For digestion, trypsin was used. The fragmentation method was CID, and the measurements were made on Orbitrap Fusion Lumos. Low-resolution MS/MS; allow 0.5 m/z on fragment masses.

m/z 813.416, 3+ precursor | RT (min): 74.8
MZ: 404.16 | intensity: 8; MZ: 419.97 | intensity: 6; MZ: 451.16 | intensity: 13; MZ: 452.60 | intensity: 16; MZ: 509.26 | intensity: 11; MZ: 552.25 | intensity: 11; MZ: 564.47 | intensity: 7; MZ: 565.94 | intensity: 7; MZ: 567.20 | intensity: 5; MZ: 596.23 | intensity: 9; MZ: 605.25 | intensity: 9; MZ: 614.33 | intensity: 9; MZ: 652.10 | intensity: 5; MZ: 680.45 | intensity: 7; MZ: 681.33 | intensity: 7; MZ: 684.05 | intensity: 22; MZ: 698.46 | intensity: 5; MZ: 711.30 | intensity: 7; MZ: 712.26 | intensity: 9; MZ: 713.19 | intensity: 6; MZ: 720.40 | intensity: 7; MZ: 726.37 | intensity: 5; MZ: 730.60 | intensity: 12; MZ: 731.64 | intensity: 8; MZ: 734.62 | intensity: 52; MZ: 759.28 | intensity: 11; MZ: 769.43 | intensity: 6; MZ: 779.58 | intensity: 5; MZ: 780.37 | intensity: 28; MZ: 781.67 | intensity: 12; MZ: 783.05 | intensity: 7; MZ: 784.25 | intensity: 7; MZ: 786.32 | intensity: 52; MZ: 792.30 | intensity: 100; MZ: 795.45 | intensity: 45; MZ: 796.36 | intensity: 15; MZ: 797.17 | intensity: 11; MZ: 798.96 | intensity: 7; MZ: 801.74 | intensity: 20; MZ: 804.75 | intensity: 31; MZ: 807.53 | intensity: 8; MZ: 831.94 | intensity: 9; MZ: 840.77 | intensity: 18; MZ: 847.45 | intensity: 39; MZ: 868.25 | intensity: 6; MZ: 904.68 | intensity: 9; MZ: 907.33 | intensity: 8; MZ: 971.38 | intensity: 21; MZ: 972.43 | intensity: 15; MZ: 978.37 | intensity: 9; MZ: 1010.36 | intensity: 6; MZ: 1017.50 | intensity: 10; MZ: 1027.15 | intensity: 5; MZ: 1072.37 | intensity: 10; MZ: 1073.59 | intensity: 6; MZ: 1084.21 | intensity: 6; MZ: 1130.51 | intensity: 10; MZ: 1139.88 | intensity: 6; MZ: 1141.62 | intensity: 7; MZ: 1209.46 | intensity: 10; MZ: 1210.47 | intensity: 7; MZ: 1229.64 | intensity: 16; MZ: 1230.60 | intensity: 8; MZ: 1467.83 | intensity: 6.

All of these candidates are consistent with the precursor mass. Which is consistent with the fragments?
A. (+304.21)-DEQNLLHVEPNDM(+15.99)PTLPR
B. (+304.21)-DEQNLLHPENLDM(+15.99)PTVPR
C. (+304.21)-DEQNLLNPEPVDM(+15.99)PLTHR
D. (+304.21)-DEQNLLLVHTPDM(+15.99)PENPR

Option D.

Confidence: 0.99
Fragment annotation: 404.16 = y10(3+) | 509.26 = b6(2+) | 596.23 = y10-H2O(2+) | 605.25 = y10(2+) | 684.05 = b9(2+) | 711.30 = y12(2+) | 734.62 = b10(2+) | 759.28 = y6 | 783.05 = b11(2+) | 807.53 = p-H2O(3+) | 831.94 = b12-NH3(2+) or b12-H2O(2+) | 840.77 = b12(2+) | 971.38 = y8 | 972.43 = y8 isotope | 1017.50 = b6 | 1027.15 = b15(2+) | 1072.37 = y9 | 1084.21 = b16(2+) | 1130.51 = b7 | 1209.46 = y10 | 1210.47 = y10 isotope | 1229.64 = b8 | 1230.60 = b8 isotope | 1467.83 = b10